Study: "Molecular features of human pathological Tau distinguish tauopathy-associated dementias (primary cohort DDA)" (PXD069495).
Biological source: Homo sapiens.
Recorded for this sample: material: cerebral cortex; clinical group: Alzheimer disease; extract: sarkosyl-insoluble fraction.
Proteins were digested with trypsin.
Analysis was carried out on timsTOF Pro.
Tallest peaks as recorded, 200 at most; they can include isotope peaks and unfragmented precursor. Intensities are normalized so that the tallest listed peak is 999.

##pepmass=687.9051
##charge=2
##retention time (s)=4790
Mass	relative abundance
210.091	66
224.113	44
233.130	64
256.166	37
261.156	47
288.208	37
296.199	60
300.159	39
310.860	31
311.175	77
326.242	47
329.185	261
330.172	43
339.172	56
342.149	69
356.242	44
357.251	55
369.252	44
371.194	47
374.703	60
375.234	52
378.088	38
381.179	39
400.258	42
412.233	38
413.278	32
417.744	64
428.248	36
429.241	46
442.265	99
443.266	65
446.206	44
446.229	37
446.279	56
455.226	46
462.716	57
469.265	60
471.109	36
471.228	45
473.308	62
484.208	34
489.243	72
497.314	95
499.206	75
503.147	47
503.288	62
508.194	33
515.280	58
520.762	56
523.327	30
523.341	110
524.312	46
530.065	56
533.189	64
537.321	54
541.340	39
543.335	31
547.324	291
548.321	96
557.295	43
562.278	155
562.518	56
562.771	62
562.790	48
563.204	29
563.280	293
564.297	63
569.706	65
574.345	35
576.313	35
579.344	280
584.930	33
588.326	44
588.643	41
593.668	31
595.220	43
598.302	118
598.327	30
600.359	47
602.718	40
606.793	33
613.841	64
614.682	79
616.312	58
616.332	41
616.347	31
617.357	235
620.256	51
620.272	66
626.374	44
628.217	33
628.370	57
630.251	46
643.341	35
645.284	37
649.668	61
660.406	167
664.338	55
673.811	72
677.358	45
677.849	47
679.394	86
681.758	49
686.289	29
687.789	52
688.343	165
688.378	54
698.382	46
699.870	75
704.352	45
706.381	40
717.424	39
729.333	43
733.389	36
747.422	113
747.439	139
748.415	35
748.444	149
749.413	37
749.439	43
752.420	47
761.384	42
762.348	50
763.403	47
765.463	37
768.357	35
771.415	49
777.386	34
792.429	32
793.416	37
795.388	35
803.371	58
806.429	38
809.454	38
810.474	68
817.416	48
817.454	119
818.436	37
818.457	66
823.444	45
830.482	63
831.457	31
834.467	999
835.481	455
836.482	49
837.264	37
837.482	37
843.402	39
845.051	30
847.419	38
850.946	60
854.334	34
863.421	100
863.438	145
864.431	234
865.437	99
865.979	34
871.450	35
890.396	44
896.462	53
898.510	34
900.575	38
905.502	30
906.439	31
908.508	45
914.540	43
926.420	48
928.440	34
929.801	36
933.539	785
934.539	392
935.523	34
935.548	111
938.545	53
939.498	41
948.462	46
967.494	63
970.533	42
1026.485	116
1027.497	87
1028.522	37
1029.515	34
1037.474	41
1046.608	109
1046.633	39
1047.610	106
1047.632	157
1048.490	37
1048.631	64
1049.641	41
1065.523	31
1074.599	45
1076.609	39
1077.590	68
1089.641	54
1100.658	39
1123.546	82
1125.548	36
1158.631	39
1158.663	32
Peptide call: ISQIVSSITASLR - secure
Modifications: none
Theoretical neutral mass: 1373.7878 Da
Error: +5.7 ppm
Share of listed intensity explained: 32%
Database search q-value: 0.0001
Termini: one end was not made by the enzyme
Order not shown by the fragments: I1-Q3, L12-R13
Ions assigned: y8 = 834.467, y9 = 933.539, y9 isotope = 934.539, y5 = 547.324, y11-NH3^2+ = 579.344, b3 = 329.185, y6 = 660.406, y7 = 747.439, y8-NH3 = 817.454, y9 2nd isotope = 935.548, y10 = 1046.608, y10 isotope = 1047.610, b4 = 442.265, precursor-NH3^2+ = 679.394, b3-H2O = 311.175, b8-H2O = 810.474, y8-NH3 isotope = 818.457, y8^2+ = 417.744, b6 = 628.370, y4 = 446.279, y3 = 375.234, y4-NH3 = 429.241, b5-NH3 = 524.312, b7-NH3 = 698.382, b5 = 541.340, y2 = 288.208, b5-H2O = 523.327